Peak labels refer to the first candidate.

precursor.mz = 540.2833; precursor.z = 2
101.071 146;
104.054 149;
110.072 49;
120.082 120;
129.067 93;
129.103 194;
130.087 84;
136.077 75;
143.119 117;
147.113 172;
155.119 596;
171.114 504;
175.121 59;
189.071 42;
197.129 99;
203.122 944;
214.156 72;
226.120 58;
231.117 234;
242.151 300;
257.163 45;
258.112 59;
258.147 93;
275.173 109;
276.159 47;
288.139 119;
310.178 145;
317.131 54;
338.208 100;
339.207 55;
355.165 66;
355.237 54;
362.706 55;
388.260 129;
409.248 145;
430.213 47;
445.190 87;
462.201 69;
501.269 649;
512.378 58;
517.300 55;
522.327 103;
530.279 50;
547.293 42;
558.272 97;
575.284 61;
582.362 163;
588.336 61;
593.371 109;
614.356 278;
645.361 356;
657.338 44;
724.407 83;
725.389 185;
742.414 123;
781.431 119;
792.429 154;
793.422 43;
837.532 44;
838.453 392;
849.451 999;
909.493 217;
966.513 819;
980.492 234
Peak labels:
147.113  y1
275.173  y2
388.260  y3
517.300  y4
588.336  y5
645.361  y6
792.429  y7
849.451  y8
980.492  y9
231.117  b2
288.139  b3
129.103  y1-H2O
130.087  y1-NH3
257.163  y2-H2O
258.147  y2-NH3
203.122  a2
258.112  internal-GAE
101.071  Q immonium
104.054  M immonium
120.082  F immonium
First choice: VMGFGAEIQK (99%)
PTMs: none
Chemical formula: C48H78N12O14S
Bonds covered: 9 of 9
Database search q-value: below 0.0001
Protein: ATP-dependent Clp protease ATP-binding subunit ClpX (clpX, A0A8S0WKL2)
Location: 263-272
Species: Acididesulfobacillus acetoxydans
Neutral mass: 1078.552 Da
Residues the ladder does not order: none
Likely co-fragmented peptide: IGAGGMAIVYK, 2+, precursor 540.30. Ions: b2 171.114, b3 242.151, y2 310.178, y3 409.248, b7 558.272, y5 593.371, y6 724.407, y7 781.431, y8 838.453, y9 909.493, y10 966.513

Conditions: Sample from Acididesulfobacillus acetoxydans. Recorded for this sample: strain: DSM 29876; material: cells; medium: anoxic basal medium with glycerol and yeast extract; time: mid-exponential phase; treatment: nitrate as electron acceptor (20 mM nitrate). The proteins were cleaved with trypsin. The fragmentation method was HCD, and the measurements were made on Orbitrap Exploris 480.